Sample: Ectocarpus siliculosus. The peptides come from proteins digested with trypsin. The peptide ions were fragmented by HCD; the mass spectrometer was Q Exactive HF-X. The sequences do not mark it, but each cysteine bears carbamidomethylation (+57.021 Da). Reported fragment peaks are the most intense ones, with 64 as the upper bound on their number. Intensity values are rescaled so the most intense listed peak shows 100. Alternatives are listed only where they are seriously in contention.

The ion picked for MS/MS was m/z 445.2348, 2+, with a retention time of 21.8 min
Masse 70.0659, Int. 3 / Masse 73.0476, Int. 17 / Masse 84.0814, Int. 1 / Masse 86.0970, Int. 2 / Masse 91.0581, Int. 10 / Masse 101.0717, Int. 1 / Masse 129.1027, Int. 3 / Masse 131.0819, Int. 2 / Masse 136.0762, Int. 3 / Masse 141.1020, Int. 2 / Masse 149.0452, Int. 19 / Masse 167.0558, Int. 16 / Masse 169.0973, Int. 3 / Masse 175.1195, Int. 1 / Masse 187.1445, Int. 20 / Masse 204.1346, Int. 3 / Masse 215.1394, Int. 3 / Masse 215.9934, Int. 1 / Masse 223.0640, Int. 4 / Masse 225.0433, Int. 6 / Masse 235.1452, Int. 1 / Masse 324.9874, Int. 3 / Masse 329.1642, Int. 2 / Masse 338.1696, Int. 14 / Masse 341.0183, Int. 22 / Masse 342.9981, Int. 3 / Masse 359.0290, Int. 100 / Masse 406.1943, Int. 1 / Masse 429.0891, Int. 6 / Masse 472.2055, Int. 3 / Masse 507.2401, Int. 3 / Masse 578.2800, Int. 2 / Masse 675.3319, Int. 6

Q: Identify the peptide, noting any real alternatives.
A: TIPATSDGK
Conf.: 0.99
Other contenders: -

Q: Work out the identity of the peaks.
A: 187.1445 (a2), 338.1696 (y7^2+), 675.3319 (y7), 204.1346 (y2), 70.0659 (Imm-P), 507.2401 (y5), 129.1027 (y1-H2O), 215.1394 (b2), 472.2055 (internal PATSD), 578.2800 (y6), 86.0970 (Imm-L/I), 329.1642 (y7-H2O^2+), 84.0814 (Imm-K-NH3), 406.1943 (y4)